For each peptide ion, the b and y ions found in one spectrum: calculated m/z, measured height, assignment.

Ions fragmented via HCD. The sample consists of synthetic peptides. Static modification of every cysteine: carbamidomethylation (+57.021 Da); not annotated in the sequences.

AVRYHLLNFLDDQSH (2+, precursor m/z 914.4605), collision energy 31
156.077	100	y1+
243.109	52	y2+
327.214	10	b3+
371.167	14	y3+
484.277	11	b8++
486.194	26	y4+
490.277	5	b4+
557.811	10	b9++
601.221	18	y5+
614.353	3	b10++
627.336	15	b5+
671.867	5	b11++
714.305	9	y6+
729.380	12	b12++
740.420	17	b6+
793.410	7	b13++
829.408	3	y13++
836.926	8	b14++
853.504	19	b7+
861.374	7	y7+
967.547	13	b8+
975.417	9	y8+
1088.501	7	y9+
1114.616	7	b9+
1201.585	3	y10+
1227.700	8	b10+
1338.644	2	y11+
1342.727	19	b11+
1457.754	24	b12+
1501.707	1	y12+
1585.812	7	b13+
1672.844	5	b14+

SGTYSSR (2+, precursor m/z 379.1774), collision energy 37
145.061	20	b2+
175.119	48	y1+
246.108	4	b3+
256.627	1	y4++
262.151	19	y2+
349.183	100	y3+
512.246	64	y4+
613.294	14	y5+
670.315	10	y6+

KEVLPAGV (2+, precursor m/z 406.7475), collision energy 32
118.086	64	y1+
175.108	85	y2+
246.145	5	y3+
258.145	22	b2+
284.179	9	b5++
343.198	33	y4+
357.213	15	b3+
456.282	6	y5+
470.297	100	b4+
567.350	5	b5+
638.387	17	b6+
695.409	23	b7+

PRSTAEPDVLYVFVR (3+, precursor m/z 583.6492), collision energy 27
175.119	4	y1+
274.187	4	y2+
321.664	6	b6++
342.197	5	y5++
370.190	4	b7++
398.739	4	y6++
421.256	27	y3+
427.704	33	b8++
442.241	1	b4+
477.238	34	b9++
513.278	7	b5+
520.324	48	y4+
533.780	15	b10++
554.313	18	y9++
615.312	8	b11++
642.321	50	b6+
664.846	1	b12++
683.388	100	y5+
796.472	43	y6+
854.400	44	b8+
895.540	9	y7+
953.469	40	b9+
1010.567	5	y8+
1066.553	15	b10+
1107.620	5	y9+
1229.616	2	b11+

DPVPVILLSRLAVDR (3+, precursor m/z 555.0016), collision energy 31
175.119	4	y1+
213.087	13	b2+
312.155	11	b3+
521.822	2	y9++
578.364	7	y10++
627.898	4	y11++
676.425	100	y12++
725.959	5	y13++

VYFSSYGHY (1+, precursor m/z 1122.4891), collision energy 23
263.139	1	b2+
319.140	32	y2+
376.162	41	y3+
539.225	22	y4+
626.257	17	y5+
713.289	24	y6+
747.335	4	b6+
804.356	9	b7+
860.357	27	y7+
941.415	100	b8+
1023.421	4	y8+

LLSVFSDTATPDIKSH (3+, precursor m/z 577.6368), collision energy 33
156.077	65	y1+
227.175	81	b2+
242.648	1	y4++
243.109	49	y2+
314.207	24	b3+
348.687	44	y6++
371.204	51	y3+
399.211	13	y7++
413.276	1	b4+
484.288	36	y4+
542.767	3	y10++
586.283	6	y11++
599.315	17	y5+
659.817	8	y12++
696.367	100	y6+
762.403	2	b7+
797.415	28	y7+
868.452	13	y8+
969.500	11	y9+
1084.527	8	y10+

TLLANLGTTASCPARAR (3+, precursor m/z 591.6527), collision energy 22
215.139	25	b2+
328.223	7	b3+
399.260	3	b4+
513.303	2	b5+
545.775	2	y10++
574.285	28	y11++
626.387	2	b6+
630.828	7	y12++
687.849	23	y13++
723.368	41	y14++
779.910	100	y15++
836.452	1	y16++

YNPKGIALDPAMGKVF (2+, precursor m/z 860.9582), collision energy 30
166.086	8	y1+
265.155	14	y2+
278.114	51	b2+
375.166	3	b3+
393.250	18	y3+
450.271	27	y4+
486.761	4	b9++
503.261	7	b4+
535.287	7	b10++
560.283	19	b5+
570.806	8	b11++
581.312	16	y5+
652.349	3	y6+
673.367	29	b6+
673.879	4	y13++
722.405	52	y14++
728.884	5	b14++
744.404	8	b7+
749.401	100	y7+
778.419	32	b15++
779.427	19	y15++
857.488	8	b8+
864.428	10	y8+
972.515	53	b9+
977.512	12	y9+
1048.550	19	y10+
1140.605	19	b11+
1161.634	5	y11+
1218.655	27	y12+
1271.645	14	b12+
1328.667	11	b13+
1443.803	11	y14+

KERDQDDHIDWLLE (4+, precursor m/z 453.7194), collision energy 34
148.060	82	y1+
261.145	9	y2+
418.190	18	b10+++
444.196	1	b7++
480.216	9	b11+++
512.726	25	b8++
517.911	1	b12+++
529.273	3	b4+
569.268	16	b9++
626.781	100	b10++
719.821	34	b11++
772.358	3	b6+
776.363	10	b12++
777.863	1	y12++
887.385	5	b7+
1024.444	2	b8+

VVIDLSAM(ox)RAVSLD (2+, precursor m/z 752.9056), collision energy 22
134.045	1	y1+
199.144	52	b2+
247.129	41	y2+
312.228	14	b3+
334.161	100	y3+
427.255	29	b4+
433.229	15	y4+
501.276	15	b9++
504.266	4	y5+
536.795	54	b10++
539.782	2	y10++
540.339	17	b5+
586.329	43	b11++
627.371	6	b6+
629.845	47	b12++
653.837	18	y12++
660.367	8	y6+
686.387	6	b13++
698.408	2	b7+
807.403	8	y7+
845.444	2	b8+
878.440	12	y8+
965.472	26	y9+
1001.545	4	b9+
1072.582	16	b10+
1078.556	8	y10+
1171.650	74	b11+
1193.583	16	y11+
1258.682	16	b12+
1306.667	13	y12+

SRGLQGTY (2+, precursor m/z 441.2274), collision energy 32
182.081	100	y1+
244.140	8	b2+
283.129	15	y2+
301.162	5	b3+
350.690	4	b7++
414.246	37	b4+
542.305	56	b5+
599.326	55	b6+
700.374	43	b7+

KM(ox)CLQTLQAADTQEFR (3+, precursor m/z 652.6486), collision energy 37
175.119	33	y1+
226.119	3	y3++
275.130	3	b4++
276.138	7	b2+
322.187	53	y2+
339.159	9	b5++
340.672	2	y5++
389.683	22	b6++
436.168	14	b3+
446.225	2	b7++
451.230	19	y3+
545.773	4	b9++
549.252	27	b4+
579.289	21	y4+
581.291	2	b10++
677.311	25	b5+
680.336	100	y5+
778.359	45	b6+
795.363	62	y6+
866.400	68	y7+
891.443	14	b7+
937.437	82	y8+
1019.501	4	b8+
1065.496	40	y9+
1178.580	4	y10+
1279.628	2	y11+

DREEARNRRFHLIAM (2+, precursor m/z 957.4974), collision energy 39
221.095	7	y2+
272.135	17	b2+
401.178	22	b3+
530.221	24	b4+
584.323	12	y5+
601.258	5	b5+
692.891	15	y11++
731.391	10	y6+
821.933	24	y13++
882.972	100	b14++
887.492	49	y7+
899.984	90	y14++
1043.593	22	y8+
1157.636	10	y9+
1384.774	5	y11+